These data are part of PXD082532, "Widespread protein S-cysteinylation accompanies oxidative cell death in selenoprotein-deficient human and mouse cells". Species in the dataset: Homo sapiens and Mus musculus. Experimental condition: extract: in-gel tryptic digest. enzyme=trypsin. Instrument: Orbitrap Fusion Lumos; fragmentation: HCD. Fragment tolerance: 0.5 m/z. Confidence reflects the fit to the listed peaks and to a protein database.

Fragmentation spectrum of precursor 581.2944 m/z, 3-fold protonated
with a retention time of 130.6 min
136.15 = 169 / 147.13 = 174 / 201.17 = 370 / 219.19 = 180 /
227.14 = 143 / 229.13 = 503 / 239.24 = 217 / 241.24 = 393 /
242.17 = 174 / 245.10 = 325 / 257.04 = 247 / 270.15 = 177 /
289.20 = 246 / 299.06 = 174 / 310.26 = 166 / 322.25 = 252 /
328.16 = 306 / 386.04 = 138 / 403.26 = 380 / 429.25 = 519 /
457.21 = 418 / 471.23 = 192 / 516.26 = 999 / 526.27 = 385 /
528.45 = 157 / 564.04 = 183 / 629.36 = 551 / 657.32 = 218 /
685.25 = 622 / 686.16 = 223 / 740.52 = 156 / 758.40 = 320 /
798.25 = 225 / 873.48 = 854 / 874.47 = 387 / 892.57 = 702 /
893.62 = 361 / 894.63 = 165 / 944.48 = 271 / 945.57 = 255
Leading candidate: [Acetyl]-TIAEC[Nethylmaleimide]LADELINAAK
Estimated confidence: 0.90
Modifications: acetylation on the N-terminus and N-ethylmaleimide on C5
Theoretical neutral mass: 1740.8604 Da
Share of listed intensity explained: 52%
Assigned peaks:
- y1+, 147.13
- y3+, 289.20
- y4+, 403.26
- y5+, 516.26
- y6+, 629.36
- y7+, 758.40
- y8+, 873.48
- y9+, 944.48
- b2+, 257.04
- b3+, 328.16
- b4+, 457.21
- b5+, 685.25
- a2+, 229.13
- b6+ or b14++, 798.25
- b5+ isotope, 686.16
- y8+ isotope, 874.47